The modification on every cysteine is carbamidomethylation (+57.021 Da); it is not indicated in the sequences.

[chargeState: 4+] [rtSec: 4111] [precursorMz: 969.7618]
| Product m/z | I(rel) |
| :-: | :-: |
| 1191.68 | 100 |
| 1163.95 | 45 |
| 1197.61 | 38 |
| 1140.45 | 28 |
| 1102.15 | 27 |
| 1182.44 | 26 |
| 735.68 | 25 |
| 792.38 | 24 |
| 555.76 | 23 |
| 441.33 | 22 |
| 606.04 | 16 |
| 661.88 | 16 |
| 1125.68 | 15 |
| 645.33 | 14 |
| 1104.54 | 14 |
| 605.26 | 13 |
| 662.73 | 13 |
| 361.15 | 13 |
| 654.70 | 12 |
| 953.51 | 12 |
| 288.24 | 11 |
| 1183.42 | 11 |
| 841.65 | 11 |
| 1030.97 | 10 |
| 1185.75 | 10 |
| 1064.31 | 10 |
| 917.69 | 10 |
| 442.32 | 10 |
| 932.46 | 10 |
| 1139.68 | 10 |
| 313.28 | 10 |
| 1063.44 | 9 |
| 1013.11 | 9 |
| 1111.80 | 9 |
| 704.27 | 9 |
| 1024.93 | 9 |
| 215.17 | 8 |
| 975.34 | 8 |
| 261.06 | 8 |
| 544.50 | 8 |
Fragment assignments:
- 1191.68: b12-H2O
- 735.68: b14^2
- 555.76: b11^2
- 441.33: b4
- 661.88: b13^2
- 605.26: b12^2
- 288.24: y3
- 841.65: b16^2
- 313.28: b3 or b6^2
- 1063.44: b30^3
- 1013.11: b20^2
Candidates:
1) KLAKPSDIADAVLFLVSGQAGHITMHNLCVDGGATLGV (probable, 90%)
PTMs: only the fixed ones | Molecular formula: C170H279N47O52S2 | Intensity explained: 36% | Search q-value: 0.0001 | Source protein: 2,3-dihydro-2,3-dihydroxybenzoate dehydrogenase (dhbA, P39071) | Protein's organism: Bacillus subtilis | Neutral mass: 3875.018 Da | Residues whose order the peaks leave open: K1-K4, P5-A11, L15-V16, S17-A20, G21-V30, D31-T35, L36-V38

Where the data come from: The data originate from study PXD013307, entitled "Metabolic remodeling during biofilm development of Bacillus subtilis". The sample is from Bacillus subtilis subsp. subtilis NCIB 3610 = ATCC 6051 = DSM 10. Sample conditions: strain: NCIB 3610; material: pellicle biofilm cells; time: 28 h. Digestion of the proteins employed trypsin. Peptides were fragmented with HCD. The fragment scans are low resolution (about ±0.5 m/z).